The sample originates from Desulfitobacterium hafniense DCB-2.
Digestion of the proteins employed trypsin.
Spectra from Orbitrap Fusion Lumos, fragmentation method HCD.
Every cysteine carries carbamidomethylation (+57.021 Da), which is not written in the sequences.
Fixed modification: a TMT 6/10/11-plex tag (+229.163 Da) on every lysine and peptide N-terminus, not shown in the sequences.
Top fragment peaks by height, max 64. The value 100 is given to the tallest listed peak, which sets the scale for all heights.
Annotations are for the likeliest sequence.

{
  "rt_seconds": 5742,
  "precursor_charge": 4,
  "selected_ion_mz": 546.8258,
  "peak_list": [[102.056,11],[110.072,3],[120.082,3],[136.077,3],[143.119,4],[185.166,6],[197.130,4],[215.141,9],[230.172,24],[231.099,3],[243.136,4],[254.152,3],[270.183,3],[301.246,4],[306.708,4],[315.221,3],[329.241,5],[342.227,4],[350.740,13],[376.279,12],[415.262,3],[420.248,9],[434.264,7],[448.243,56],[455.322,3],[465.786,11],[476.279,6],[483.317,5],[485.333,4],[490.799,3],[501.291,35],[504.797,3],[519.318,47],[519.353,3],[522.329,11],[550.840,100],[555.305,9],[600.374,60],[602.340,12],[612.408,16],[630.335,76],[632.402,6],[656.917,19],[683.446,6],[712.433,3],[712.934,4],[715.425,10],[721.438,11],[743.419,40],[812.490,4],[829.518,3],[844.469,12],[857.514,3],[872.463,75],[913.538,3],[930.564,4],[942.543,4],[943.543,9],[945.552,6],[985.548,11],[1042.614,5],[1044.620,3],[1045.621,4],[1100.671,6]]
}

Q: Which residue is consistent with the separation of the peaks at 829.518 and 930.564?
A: The separation is 101.046, consistent with threonine (T) at residue mass 101.048.

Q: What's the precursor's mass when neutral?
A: Take the m/z, subtract 1.00728, multiply what remains by 4, and you get 2183.274 Da.

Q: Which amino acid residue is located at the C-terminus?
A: Lysine, symbol K.

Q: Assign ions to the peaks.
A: y1 +K (376.279), y3^2 +PR (315.221), y4^2 +A (350.740), y5 +E (829.518), y5^2 (415.262), y6 +T (930.564), y6^2 (465.786), y7^2 +L (522.329), y8 +G (1100.671), y8^2 (550.840), y9^2 +V (600.374), y10^2 +I (656.917), y11^2 +E (721.438), b1 +V (329.241), b3 +GD (501.291), b4 +E (630.335), b5 +I (743.419), b6 +E (872.463), b7 +I (985.548), y3-NH3 (612.408), y3-NH3^2 (306.708), y4-NH3 (683.446), y4-NH3^2 (342.227), y5-NH3 (812.490), y6-NH3 (913.538), y11-H2O^2 (712.433), a1 (301.246), a4 (602.340), a5 (715.425), a6 (844.469), internal LT-H2O (197.130), internal LT (215.141), internal TE (231.099), internal EI (243.136), internal IVG (270.183), immonium E (102.056), cleaved tag (230.172), y11-H2O^2+i (712.934)

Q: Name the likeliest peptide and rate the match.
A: {"VGDEIEIVGLTEAPRK": "firm"}